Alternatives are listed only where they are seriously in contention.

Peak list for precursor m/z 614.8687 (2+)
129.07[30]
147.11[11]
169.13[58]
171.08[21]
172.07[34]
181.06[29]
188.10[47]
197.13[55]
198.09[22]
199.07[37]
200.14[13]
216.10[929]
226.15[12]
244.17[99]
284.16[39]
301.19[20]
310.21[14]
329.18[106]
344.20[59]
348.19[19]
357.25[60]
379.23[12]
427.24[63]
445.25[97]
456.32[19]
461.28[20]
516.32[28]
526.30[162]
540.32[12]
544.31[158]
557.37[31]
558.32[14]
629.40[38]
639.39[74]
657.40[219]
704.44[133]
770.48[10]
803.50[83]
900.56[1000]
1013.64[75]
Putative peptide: TNIPVFTVLPK
P(correct): 0.99
Mods: none; Molecular formula: C59H97N13O15; Monoisotopic mass: 1227.7227 Da; Precursor error: +0.1 ppm; Bonds covered: 9 of 10; Stretches of unproven order: T1-N2
What each peak is: 147.11: y1, 169.13: int(PV-28), 188.10: a2, 197.13: int(PV), 198.09: b2-18, 199.07: b2-17, 216.10: b2, 226.15: y2-18, 244.17: y2, 301.19: a3, 310.21: int(IPV), 329.18: b3, 344.20: int(PVF), 348.19: int(VFT), 357.25: y3, 445.25: int(PVFT), 456.32: y4, 461.28: int(FTVL), 544.31: int(PVFTV), 557.37: y5, 657.40: int(PVFTVL), 704.44: y6, 803.50: y7, 900.56: y8, 1013.64: y9

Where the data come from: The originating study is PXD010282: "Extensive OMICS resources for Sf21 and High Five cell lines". The study's record names Spodoptera frugiperda and Trichoplusia ni. Sample conditions: strain: High Five; material: cells; extract: tryptic peptides, high pH reversed-phase prefractionated; method: MaxQuant Andromeda peak list, HCD FTMS. The sample was digested using trypsin. Fragment peaks have been charge-reduced to 1+ wherever their charge could be determined.